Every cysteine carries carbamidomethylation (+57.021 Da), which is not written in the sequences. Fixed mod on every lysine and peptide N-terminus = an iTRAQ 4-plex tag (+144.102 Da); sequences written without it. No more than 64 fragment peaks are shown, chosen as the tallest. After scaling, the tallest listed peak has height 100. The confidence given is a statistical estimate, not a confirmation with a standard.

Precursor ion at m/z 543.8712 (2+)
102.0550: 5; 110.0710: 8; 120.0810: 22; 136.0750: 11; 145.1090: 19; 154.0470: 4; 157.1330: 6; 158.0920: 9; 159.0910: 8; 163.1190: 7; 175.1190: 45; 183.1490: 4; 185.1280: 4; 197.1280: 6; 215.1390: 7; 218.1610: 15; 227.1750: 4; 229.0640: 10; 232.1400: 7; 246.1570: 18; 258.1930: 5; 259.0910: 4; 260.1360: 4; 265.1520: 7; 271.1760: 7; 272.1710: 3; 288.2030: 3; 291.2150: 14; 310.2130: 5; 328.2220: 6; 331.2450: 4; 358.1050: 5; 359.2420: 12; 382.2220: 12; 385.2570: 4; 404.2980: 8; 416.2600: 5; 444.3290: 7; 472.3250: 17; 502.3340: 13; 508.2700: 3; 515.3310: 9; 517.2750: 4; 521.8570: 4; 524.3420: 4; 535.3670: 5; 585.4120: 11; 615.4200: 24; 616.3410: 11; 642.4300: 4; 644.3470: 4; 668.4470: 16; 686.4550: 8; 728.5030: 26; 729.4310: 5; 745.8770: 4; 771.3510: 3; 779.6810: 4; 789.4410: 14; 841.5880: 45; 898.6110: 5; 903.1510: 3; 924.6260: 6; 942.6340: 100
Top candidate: TLLLTILR
How sure: 0.99
Elemental formula: C48[13C]3H95N12[15N]O12
Monoisotopic mass: 1085.7294 Da
Precursor mass error: -1.4 ppm
Share of listed intensity explained: 48%
Protein match: Cullin-9 (Cul9, Q80TT8)
Taxon: Mus musculus
Residues the ladder does not order: none
Fragment annotation: 175.1190 = y1, 288.2030 = y2, 502.3340 = y4, 615.4200 = y5, 728.5030 = y6, 841.5880 = y7, 246.1570 = b1, 359.2420 = b2, 472.3250 = b3, 585.4120 = b4, 686.4550 = b5, 158.0920 = y1-17, 271.1760 = y2-17, 668.4470 = b5-18, 218.1610 = a1, 331.2450 = a2, 444.3290 = a3, 197.1280 = int. LT-18, 215.1390 = int. LT, 227.1750 = int. LL, 310.2130 = int. LLT-18, 328.2220 = int. LLT, 145.1090 = intact tag

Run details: The sample analysed here came from Mus musculus. Sample conditions: material: sperm; itraq mix: Cmtm4 knockout and wild type. Protein cleavage by trypsin. Spectrometer: Q Exactive.